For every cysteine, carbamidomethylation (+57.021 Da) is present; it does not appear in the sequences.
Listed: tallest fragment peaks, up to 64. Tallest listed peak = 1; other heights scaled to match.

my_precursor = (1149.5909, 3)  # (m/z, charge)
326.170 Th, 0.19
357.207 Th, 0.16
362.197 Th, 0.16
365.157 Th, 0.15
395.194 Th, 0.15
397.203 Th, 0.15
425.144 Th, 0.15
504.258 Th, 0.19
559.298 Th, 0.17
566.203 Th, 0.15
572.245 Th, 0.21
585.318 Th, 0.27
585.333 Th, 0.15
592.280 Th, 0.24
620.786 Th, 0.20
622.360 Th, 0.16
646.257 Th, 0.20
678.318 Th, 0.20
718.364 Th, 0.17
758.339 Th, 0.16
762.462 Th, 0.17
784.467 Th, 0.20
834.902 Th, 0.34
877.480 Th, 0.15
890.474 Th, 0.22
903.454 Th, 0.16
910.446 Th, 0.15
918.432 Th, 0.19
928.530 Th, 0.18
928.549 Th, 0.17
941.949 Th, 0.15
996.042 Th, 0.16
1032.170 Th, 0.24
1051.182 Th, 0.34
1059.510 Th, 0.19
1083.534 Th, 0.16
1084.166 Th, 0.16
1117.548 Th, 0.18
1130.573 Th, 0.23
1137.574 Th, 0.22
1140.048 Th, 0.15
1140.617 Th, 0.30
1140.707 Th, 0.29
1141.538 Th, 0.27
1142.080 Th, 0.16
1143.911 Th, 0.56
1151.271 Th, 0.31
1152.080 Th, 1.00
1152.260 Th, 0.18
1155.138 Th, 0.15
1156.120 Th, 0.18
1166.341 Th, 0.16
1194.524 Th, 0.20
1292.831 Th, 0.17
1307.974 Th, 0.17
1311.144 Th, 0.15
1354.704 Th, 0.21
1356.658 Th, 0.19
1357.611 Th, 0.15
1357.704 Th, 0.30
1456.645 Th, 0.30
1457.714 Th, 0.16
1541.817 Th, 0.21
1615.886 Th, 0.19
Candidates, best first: no reliable match
Measured neutral mass: 3445.751 Da

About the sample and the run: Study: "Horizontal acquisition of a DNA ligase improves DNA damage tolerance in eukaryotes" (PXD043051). The sample analysed here came from Adineta vaga. Sample conditions: material: whole animal soluble protein extract. The digesting enzyme was trypsin. Measurements were performed with timsTOF Pro as the instrument.